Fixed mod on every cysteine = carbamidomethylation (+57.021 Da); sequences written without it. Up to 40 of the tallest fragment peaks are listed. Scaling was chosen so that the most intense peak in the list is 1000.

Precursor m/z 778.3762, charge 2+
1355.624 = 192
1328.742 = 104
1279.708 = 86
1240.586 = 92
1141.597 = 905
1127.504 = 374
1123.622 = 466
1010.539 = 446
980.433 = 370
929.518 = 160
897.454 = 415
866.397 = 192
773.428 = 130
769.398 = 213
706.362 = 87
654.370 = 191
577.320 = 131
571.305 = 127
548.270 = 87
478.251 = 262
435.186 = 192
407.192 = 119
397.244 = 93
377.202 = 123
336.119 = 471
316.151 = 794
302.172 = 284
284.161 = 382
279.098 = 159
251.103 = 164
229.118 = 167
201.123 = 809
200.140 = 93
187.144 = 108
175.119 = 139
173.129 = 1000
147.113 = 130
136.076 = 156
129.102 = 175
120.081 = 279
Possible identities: unassigned

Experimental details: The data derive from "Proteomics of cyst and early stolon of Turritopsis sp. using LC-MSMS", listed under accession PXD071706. The sample: organism: Turritopsis sp; material: early stolon; treatment: mechanical injury. The peptides result from digestion with trypsin. Setup: LTQ Orbitrap, HCD.